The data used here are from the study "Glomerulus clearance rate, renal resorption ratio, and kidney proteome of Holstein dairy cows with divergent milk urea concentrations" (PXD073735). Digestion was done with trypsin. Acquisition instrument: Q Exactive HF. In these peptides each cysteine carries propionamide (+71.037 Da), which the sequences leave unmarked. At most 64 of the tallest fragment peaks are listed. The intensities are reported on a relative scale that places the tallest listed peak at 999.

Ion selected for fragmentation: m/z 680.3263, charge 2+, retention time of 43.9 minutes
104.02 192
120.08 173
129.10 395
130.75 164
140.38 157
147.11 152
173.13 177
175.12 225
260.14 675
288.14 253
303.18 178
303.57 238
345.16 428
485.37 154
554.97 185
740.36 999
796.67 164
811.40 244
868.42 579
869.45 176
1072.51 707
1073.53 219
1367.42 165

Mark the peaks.
740.36 is y8; 1072.51 is y12; 260.14 is a2; 868.42 is y10; 345.16 is b3; 288.14 is b2; 811.40 is y9; 175.12 is y1; 303.18 is y3; 120.08 is imm. F

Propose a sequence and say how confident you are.
CLGFGAPAGPDAGR, 99%

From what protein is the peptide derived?
Glycerol-3-phosphate phosphatase (PGP, Q2T9S4), residues 83 to 96.